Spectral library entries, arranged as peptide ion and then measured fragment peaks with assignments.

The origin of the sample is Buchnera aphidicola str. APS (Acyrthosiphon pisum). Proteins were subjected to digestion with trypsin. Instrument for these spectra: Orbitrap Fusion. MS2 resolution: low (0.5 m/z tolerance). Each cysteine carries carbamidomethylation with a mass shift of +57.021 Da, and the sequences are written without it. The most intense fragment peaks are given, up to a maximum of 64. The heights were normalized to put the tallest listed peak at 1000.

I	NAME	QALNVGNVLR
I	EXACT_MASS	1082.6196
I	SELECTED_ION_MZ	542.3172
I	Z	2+
m/z (Th)	relative abundance	ion
172.2	188	a2
182.1	190	b2-H2O
199.2	412
200.0	209
227.1	201
292.8	769
466.6	369
533.6	802	precursor-H2O++
534.7	277
556.6	277
558.3	851	y5
584.5	1000
585.4	272
588.2	180
607.1	282
610.0	219
621.5	314
622.4	319
635.2	233
647.1	301
647.7	200
657.5	409	y6
659.6	211
670.0	189
692.3	221
698.8	184
703.1	192
708.0	216
712.1	260
727.9	184
729.0	209
733.7	235
735.1	307
739.9	195
751.1	285
751.9	179
760.5	180
771.6	665	y7
772.4	205
779.0	190
780.3	244
782.7	331
790.0	339
794.4	181
798.9	240
803.1	211
807.7	198
810.6	180
817.5	199
820.2	268
821.8	180
841.2	246
849.3	219
856.0	189
868.7	215
884.7	635	y8
905.5	265
953.6	201
955.8	188	y9
974.2	231
990.3	183
997.0	193
1026.2	187
1043.2	253
//
Assignment confidence: confident

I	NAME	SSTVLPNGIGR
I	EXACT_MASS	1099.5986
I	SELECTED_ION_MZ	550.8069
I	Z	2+
m/z (Th)	relative abundance	ion
120.1	84
129.1	198
130.0	98
136.2	52
143.2	40
147.1	84	a2
157.1	44
159.0	61
169.1	42
173.2	61
175.1	169	b2 or y1
183.2	67
185.2	82
187.1	49
197.2	60
199.1	59
200.1	46
201.2	61
203.1	42
212.2	42
215.2	71	y2-NH3
218.1	44
233.1	59
240.1	127
243.1	58
251.2	87
254.1	70
258.1	195	b3-H2O
262.1	42
272.2	108
276.2	57	b3
307.2	91	y6++
311.3	56
314.2	44
331.3	57
339.0	72
353.1	51
357.2	182	b4-H2O
363.9	79
371.3	77
375.2	92	b4
382.2	74
450.0	51
452.2	47
468.3	77
484.3	99
495.3	53
516.3	50	y5
533.4	49
581.4	86
596.4	44	y6-NH3
597.4	39
613.4	1000	y6
614.4	165	y6 isotope
712.4	169
726.4	397	y7
727.6	73	y7 isotope
811.5	94
825.5	146	y8
839.4	58
857.6	58
858.5	48
898.6	67
926.6	52
//
Assignment confidence: confident

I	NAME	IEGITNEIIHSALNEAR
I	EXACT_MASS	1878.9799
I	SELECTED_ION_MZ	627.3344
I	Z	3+
m/z (Th)	relative abundance	ion
120.1	492
121.2	149
129.1	384
130.2	300
136.1	355
143.1	160
147.1	290
159.1	556
169.1	169
183.2	204
185.2	198
187.1	234
199.2	233
201.1	740
215.2	485	a2
227.1	207
229.1	181	y2-NH3
235.2	158
243.2	469	b2
244.2	135
245.2	164	y4++
294.2	155
300.2	256	b3
353.3	175
362.2	152
413.2	160	b4
414.4	138
433.3	144
449.4	242	y8++
453.5	150
489.3	145	y4
490.7	278
497.2	140
503.3	138
515.2	159
517.6	146
554.5	156
562.1	208
602.4	181	y5
603.5	141
618.4	136
673.3	166	y6
675.3	150
683.7	207
684.6	146
688.6	148
734.5	507	y13++
735.5	179
760.4	435	y7
766.4	167
770.4	654
810.9	184
819.7	1000	y15++
820.6	181
821.6	170
822.6	153
875.2	242
884.0	281	y16++
884.6	167
897.6	467	y8
898.4	245	y8 isotope
1010.7	280	y9
1011.7	240
1123.7	141	y10
//
Assignment confidence: confident

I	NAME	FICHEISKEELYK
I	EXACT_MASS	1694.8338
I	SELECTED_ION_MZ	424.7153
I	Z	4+
m/z (Th)	relative abundance	ion
110.2	69	imm(H)
119.5	35
120.1	1000	imm(F)
121.1	95
129.1	382	y1-H2O
130.1	200
131.1	59
133.1	43
136.1	206	imm(Y)
143.1	41
147.1	175	y1
164.1	102
169.2	53
173.2	49
175.2	63
180.1	38
195.1	40
197.1	62
202.2	43
215.1	68
216.2	58
221.1	56
233.2	145	a2
234.2	36
239.1	44
243.1	41
249.2	46
253.1	48
259.2	46
267.1	96
270.2	56
281.1	69
292.1	49
298.1	156
299.2	42
300.4	38
310.2	145	y2
362.3	35
372.2	43
388.3	95
389.3	43
406.3	181	y3-NH3
407.2	97
410.2	38
411.2	35
427.2	146
469.9	35
473.6	65
479.5	72
512.2	60
534.4	35	y4-H2O
540.3	91	b4-H2O
541.3	39	b4-H2O isotope
548.4	37
552.4	53	y4
569.4	39
587.3	48
609.3	39
638.4	52	y10++
681.4	68	y5
716.4	58
717.4	37
718.4	38	y11++
896.6	37	y7
//
Assignment confidence: confident